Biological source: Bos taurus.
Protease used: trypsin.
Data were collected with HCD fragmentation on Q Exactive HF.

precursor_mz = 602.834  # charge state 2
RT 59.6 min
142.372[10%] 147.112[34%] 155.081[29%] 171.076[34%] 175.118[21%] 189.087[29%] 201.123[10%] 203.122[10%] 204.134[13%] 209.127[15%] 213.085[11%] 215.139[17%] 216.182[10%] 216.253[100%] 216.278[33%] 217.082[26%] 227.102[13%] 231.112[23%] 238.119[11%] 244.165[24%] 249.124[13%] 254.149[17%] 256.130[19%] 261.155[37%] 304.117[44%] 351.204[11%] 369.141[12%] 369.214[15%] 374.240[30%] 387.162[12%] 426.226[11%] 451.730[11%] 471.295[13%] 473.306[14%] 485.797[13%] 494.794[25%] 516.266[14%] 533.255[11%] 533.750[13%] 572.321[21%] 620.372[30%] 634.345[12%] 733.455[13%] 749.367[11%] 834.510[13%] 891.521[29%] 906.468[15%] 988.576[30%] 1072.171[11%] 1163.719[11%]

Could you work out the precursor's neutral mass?
1203.653 Da, the result of (m/z minus 1.00728) times 2.

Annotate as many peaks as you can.
y1+ = 147.112, a2+ = 189.087, b2+ = 217.082, internal PGT-H2O = 238.119, internal PGT = 256.130, y2+ = 261.155, internal PGTI = 369.214, y3+ = 374.240, y4+ = 473.306, y9-H2O++ = 485.797, y9++ = 494.794, y5+ = 620.372, y6+ = 733.455, y7+ = 834.510, y8+ = 891.521, y9+ = 988.576

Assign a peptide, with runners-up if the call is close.
TDPGTIFVLNK
Confidence: 0.99